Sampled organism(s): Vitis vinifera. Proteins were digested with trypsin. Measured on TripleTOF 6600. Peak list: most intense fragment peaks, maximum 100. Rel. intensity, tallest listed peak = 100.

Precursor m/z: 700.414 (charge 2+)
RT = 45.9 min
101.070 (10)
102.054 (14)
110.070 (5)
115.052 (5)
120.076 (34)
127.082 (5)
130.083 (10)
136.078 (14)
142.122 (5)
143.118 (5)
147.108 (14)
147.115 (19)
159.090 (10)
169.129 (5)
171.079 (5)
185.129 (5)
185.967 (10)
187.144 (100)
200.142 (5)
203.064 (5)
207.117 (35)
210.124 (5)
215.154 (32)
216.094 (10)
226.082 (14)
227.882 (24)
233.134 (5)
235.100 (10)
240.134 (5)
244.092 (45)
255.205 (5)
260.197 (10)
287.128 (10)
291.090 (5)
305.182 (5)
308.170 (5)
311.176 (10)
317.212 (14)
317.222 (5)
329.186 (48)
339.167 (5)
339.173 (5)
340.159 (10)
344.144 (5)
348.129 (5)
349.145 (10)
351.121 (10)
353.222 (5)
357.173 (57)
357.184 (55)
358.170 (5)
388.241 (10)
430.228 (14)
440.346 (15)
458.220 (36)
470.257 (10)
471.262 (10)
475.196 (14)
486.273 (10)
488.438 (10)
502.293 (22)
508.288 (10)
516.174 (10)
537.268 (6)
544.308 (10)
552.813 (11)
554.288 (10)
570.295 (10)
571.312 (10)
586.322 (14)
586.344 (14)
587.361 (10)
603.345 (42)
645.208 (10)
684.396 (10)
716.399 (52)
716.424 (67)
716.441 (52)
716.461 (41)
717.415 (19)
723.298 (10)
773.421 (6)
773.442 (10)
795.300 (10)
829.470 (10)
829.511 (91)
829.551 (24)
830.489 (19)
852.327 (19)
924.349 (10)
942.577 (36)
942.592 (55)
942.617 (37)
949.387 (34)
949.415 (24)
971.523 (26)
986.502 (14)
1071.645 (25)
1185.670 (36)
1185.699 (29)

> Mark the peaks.
187.144 [a(2)+]; 829.511 [y(8)+]; 716.424 [y(7)+]; 357.173 [LNE internal]; 942.592 [y(9)+]; 329.186 [b(3)+]; 603.345 [y(6)+]; 1185.670 [y(11)+]; 458.220 [b(4)+]; 1071.645 [y(10)+]; 502.293 [y(5)+]; 147.115 [y(1)+]; 717.415 [y(7)+ 13C]; 102.054 [immonium E]; 430.228 [a(4)+]; 586.322 [y(6)-NH3+]; 130.083 [y(1)-NH3+]; 260.197 [y(2)+]; 311.176 [b(3)-H2O+]; 388.241 [y(4)+]; 470.257 [LNEL internal]; 554.288 [b(5)-NH3+]; 571.312 [b(5)+]; 684.396 [b(6)+]; 317.222 [y(3)+]; 339.167 [LNE-H2O internal]

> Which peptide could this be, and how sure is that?
TLNELIITNAGLK
P(correct): 0.99
Lower-ranked matches: -

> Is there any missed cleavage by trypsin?
Zero missed sites.

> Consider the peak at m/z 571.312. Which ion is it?
Ion: b(5)+. m/z: 571.312. Corresponds to the first 5 residues (TLNEL), charge 1+.

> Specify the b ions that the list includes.
b3, b4, b5 and b6.